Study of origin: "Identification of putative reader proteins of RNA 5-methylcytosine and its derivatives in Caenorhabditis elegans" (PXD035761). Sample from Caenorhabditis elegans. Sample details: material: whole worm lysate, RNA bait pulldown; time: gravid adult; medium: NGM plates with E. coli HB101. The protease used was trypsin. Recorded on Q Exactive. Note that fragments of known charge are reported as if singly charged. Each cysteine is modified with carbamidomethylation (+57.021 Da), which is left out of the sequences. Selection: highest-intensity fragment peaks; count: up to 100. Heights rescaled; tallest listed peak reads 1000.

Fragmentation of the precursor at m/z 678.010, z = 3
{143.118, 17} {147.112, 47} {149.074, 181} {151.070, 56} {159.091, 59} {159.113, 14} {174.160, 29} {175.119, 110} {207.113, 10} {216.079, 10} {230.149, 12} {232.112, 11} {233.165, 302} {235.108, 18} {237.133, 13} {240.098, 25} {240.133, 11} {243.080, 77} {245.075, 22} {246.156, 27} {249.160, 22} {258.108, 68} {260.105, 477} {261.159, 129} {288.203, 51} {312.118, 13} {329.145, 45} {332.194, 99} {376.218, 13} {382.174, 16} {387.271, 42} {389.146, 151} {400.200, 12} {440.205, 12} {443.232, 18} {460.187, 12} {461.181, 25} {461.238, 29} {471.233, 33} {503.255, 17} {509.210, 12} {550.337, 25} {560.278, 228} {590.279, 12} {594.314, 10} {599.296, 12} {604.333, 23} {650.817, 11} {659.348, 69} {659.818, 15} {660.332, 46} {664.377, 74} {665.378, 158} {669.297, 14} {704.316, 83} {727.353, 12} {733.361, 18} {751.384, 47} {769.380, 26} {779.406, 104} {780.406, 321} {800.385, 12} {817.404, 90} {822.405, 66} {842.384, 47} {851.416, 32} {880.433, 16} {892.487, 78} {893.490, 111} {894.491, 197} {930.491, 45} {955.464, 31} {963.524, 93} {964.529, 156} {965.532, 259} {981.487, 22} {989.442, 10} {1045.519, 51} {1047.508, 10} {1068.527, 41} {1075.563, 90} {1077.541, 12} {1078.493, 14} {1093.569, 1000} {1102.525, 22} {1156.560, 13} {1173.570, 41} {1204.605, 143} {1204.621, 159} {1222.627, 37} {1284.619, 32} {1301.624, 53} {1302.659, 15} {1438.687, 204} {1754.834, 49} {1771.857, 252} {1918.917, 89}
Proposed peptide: LFAYVHQQDILNEEGQK (prob. 99%)
Formula: C91H138N24O29; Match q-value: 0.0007; Protein: Uncharacterized helicase C28H8.3 (C28H8.3, Q09475); Location: 1393-1409; Order not shown by the fragments: E14-Q16
Ions assigned:
147.112 → y1
233.165 → a2
261.159 → b2
332.194 → b3
382.174 → int(FAY)
400.200 → y7-H2O++
461.238 → y4
471.233 → int(AYVH)
509.210 → int(HQQD)
590.279 → y5
599.296 → b10-H2O++
704.316 → y6
769.380 → y13++
800.385 → y7-NH3
817.404 → y7
930.491 → y8
1045.519 → y9
1102.525 → b9
1156.560 → y10-NH3
1173.570 → y10
1284.619 → y11-NH3
1301.624 → y11
1438.687 → y12
1754.834 → y15-NH3
1771.857 → y15
1918.917 → y16